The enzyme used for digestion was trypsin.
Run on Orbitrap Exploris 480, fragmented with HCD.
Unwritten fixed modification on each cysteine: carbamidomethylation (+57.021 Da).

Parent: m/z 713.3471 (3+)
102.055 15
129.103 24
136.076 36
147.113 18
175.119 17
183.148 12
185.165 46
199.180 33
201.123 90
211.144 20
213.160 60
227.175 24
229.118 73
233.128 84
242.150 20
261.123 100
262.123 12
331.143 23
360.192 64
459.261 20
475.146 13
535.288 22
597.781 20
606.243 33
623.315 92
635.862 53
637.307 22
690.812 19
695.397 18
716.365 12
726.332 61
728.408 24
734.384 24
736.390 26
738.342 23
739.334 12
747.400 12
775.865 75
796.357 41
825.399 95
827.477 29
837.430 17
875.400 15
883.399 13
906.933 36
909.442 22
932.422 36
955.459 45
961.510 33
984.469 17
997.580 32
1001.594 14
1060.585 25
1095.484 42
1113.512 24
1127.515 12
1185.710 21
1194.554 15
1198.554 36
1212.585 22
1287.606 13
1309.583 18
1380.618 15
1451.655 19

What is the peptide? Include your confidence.
- VEPYVVAADVYGHDPYTSR | 0.99

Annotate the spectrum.
Imm-E = 102.055, Imm-Y = 136.076, y1 = 175.119, a2 = 201.123, b2 = 229.118, int. PY-CO = 233.128, int. VAA = 242.150, int. PY = 261.123, int. PYV = 360.192, int. PYVV = 459.261, y10²⁺ = 597.781, y5 = 623.315, y17³⁺ = 637.307, y12²⁺ = 690.812, y13²⁺ = 726.332, y6 = 738.342, y14²⁺ = 775.865, y15²⁺ = 825.399, y7 = 875.400, y16²⁺ = 906.933, y8 = 932.422, y17²⁺ = 955.459, y9 = 1095.484, y10 = 1194.554, y11 = 1309.583, y12 = 1380.618, y13 = 1451.655
Probable second peptide in the scan: GVPLVNIAQPYQK/2 at m/z 713.91, with y1 = 147.113, y4 = 535.288, y6 = 734.384, y8 = 961.510, y9 = 1060.585